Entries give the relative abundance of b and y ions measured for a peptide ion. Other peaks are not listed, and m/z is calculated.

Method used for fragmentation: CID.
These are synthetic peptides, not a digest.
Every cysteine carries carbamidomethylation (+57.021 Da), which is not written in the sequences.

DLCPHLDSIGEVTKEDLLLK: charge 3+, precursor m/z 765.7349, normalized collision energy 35
BEGIN PEAKS
(389.15 40) b3+
(480.29 10) y8++
(486.20 40) b4+
(529.83 30) y9++
(601.39 20) y5+
(622.86 20) y11++
(623.26 30) b5+
(679.40 30) y12++
(719.34 20) b13++
(722.92 40) y13++
(730.43 70) y6+
(736.34 30) b6+
(780.43 40) y14++
(836.97 90) y15++
(847.91 10) b15++
(851.37 30) b7+
(858.53 40) y7+
(905.50 160) y16++
(938.40 30) b8+
(954.03 999) y17++
(959.58 70) y8+
(961.96 20) b17++
(1018.50 60) b18++
(1034.04 70) y18++
(1051.49 10) b9+
(1058.65 20) y9+
(1075.05 30) b19++
(1108.51 10) b10+
(1237.55 40) b11+
(1244.71 30) y11+
(1336.62 20) b12+
(1437.67 10) b13+
END PEAKS

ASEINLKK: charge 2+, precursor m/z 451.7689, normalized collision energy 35
BEGIN PEAKS
(147.11 118) y1+
(159.08 118) b2+
(275.21 59) y2+
(288.12 118) b3+
(372.73 235) y6++
(388.29 118) y3+
(401.20 59) b4+
(416.25 999) y7++
(502.33 382) y4+
(515.25 59) b5+
(615.42 470) y5+
(628.33 176) b6+
(744.46 470) y6+
(756.43 88) b7+
(831.49 59) y7+
END PEAKS

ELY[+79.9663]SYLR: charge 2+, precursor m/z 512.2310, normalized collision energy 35
BEGIN PEAKS
(175.12 879) y1+
(243.13 80) b2+
(288.20 669) y2+
(391.17 170) y5++
(447.71 30) y6++
(451.27 589) y3+
(486.16 30) b3+
(538.30 719) y4+
(736.26 10) b5+
(781.33 999) y5+
(849.34 20) b6+
(894.41 20) y6+
END PEAKS

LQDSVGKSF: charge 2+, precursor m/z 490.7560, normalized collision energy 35
BEGIN PEAKS
(166.09 80) y1+
(242.15 360) b2+
(253.12 140) y2+
(357.18 130) b3+
(381.21 40) y3+
(408.22 50) b8++
(434.21 80) y8++
(438.23 320) y4+
(444.21 60) b4+
(537.30 100) y5+
(543.28 100) b5+
(600.30 30) b6+
(624.34 200) y6+
(728.39 160) b7+
(739.36 999) y7+
(815.43 120) b8+
(867.42 30) y8+
END PEAKS

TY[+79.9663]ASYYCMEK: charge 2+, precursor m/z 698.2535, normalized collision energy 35
BEGIN PEAKS
(276.16 30) y2+
(345.08 500) b2+
(407.20 50) y3+
(416.12 230) b3+
(503.15 150) b4+
(567.23 230) y4+
(647.73 20) y9++
(666.22 220) b5+
(730.29 539) y5+
(829.28 40) b6+
(893.35 360) y6+
(980.39 529) y7+
(989.31 20) b7+
(1051.42 999) y8+
(1120.35 20) b8+
(1249.39 50) b9+
(1294.45 30) y9+
END PEAKS